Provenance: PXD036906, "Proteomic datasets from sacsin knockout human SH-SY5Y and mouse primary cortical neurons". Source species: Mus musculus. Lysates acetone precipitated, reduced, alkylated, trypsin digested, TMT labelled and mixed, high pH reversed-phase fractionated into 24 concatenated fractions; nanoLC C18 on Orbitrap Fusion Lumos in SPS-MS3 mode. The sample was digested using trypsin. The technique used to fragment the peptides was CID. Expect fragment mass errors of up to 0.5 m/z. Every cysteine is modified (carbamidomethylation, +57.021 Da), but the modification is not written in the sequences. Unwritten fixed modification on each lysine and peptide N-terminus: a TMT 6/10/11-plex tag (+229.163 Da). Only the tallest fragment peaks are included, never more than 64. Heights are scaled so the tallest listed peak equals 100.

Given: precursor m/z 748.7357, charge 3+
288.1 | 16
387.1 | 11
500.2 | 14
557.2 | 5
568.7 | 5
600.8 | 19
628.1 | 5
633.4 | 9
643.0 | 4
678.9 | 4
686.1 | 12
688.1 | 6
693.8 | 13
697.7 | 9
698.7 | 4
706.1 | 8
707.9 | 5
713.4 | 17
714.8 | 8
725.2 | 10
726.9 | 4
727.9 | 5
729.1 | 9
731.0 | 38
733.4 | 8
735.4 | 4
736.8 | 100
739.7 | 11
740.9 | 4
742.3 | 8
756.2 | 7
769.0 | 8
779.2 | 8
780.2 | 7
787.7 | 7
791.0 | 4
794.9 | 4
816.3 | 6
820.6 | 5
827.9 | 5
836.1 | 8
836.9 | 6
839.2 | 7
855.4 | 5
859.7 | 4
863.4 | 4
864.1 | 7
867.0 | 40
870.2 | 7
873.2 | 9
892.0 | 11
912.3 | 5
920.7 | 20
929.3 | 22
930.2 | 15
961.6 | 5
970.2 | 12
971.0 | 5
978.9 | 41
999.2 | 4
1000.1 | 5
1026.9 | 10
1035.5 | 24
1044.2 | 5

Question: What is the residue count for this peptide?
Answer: Peptide length = 18 residues.

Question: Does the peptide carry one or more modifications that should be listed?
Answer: Modifications to report: none.

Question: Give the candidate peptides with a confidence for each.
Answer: IWNLNENSNGGSTQLVLR (99%)

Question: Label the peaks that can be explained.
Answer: 288.1 y_2; 387.1 y_3; 500.2 y_4; 628.1 y_5; 729.1 y_6; 816.3 y_7; 873.2 y_8; 643.0 b_3; 756.2 b_4; 870.2 b_5; 600.8 b_8++; 686.1 b_10++; 714.8 b_11++; 929.3 b_15++; 978.9 b_16++; 1035.5 b_17++

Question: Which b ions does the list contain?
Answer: b3, b4, b5, b8, b10, b11, b15, b16 and b17.

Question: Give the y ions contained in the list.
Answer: y2, y3, y4, y5, y6, y7 and y8.

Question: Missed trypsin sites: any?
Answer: Count: 0.

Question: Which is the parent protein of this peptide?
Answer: F-box-like/WD repeat-containing protein TBL1X (Tbl1x, Q9QXE7), residues 208 to 225.